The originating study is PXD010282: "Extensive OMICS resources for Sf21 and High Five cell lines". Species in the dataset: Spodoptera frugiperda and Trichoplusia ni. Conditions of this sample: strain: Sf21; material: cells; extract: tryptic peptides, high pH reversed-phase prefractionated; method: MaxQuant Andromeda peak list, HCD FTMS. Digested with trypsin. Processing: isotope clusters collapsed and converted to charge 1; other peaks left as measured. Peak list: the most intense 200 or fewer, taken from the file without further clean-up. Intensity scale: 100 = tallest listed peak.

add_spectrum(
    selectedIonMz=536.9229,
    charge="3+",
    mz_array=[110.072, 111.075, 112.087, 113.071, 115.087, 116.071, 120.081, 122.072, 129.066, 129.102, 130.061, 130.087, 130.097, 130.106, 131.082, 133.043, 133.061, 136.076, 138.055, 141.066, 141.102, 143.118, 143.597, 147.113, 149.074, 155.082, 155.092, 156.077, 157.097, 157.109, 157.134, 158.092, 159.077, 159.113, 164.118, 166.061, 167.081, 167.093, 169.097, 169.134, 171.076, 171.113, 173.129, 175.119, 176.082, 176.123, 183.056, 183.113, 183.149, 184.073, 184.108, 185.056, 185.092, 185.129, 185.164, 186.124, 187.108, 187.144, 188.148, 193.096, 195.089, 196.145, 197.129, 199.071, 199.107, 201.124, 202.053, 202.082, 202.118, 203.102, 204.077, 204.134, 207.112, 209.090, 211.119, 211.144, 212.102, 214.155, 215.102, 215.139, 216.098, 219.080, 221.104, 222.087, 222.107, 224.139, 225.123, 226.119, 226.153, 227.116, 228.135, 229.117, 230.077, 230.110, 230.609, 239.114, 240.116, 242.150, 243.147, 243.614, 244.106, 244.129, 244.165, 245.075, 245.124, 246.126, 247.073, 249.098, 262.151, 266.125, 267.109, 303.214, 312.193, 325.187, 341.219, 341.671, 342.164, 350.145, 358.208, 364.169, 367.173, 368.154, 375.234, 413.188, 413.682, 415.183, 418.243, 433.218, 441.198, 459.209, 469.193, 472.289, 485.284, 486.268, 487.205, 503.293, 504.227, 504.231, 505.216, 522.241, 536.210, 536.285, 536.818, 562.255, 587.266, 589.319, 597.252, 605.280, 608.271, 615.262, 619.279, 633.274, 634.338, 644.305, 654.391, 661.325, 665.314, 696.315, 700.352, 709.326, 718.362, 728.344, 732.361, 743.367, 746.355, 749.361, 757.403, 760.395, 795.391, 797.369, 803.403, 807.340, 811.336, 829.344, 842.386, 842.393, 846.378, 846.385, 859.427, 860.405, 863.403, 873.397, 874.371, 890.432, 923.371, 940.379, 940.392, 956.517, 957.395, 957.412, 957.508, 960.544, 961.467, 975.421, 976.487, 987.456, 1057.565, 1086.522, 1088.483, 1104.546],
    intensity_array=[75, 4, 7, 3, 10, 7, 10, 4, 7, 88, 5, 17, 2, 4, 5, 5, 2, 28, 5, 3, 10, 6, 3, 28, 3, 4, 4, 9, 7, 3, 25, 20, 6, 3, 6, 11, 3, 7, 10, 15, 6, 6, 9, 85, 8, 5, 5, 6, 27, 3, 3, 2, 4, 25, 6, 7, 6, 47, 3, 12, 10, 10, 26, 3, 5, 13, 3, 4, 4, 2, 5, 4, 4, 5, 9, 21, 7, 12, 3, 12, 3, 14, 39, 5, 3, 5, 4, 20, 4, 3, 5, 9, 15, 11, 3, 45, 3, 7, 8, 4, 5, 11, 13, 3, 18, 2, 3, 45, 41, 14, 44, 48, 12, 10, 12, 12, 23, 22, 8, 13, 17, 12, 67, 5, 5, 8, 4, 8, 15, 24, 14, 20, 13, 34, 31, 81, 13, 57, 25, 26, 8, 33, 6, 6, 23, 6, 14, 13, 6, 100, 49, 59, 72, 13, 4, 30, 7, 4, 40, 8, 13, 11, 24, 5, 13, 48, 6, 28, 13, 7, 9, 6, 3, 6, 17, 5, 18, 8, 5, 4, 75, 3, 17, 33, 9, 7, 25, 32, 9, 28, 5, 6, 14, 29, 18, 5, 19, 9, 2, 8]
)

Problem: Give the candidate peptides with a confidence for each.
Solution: EHTHQINDMQLSR
Confidence: 99%

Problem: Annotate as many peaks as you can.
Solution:
  110.072 imm(H)
  111.075 imm(H) iso1
  112.087 imm(R-17)
  157.109 y1-18
  158.092 y1-17
  173.129 int LS-28
  175.119 y1
  176.123 y1 iso1
  183.113 int LS-18
  201.124 int LS
  202.082 int ND-28
  214.155 int QI-28
  219.080 int DM-28
  228.135 int IN
  230.077 int ND
  239.114 a2
  240.116 a2 iso1
  242.150 int QI
  243.147 y4-18^2
  244.106 b4-18^2
  245.124 y2-17
  246.126 y2-17 iso1
  247.073 int DM
  249.098 b2-18
  262.151 y2
  266.125 int HQ
  267.109 b2
  350.145 b3-18
  358.208 y3-17
  367.173 int THQ
  368.154 b3
  375.234 y3
  485.284 y4-18
  486.268 y4-17
  487.205 b4-18
  503.293 y4
  504.231 int HTHQ
  505.216 b4
  605.280 a5
  615.262 b5-18
  633.274 b5
  634.338 y5
  718.362 a6
  728.344 b6-18
  746.355 b6
  749.361 y6
  842.386 b7-18
  846.378 y7-17
  860.405 b7
  863.403 y7
  957.412 b8-18
  975.421 b8
  976.487 y8
  1104.546 y9

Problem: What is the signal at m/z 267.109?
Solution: The ion observed at m/z 267.109 is b2. It represents the first 2 residues (EH), charge 1+.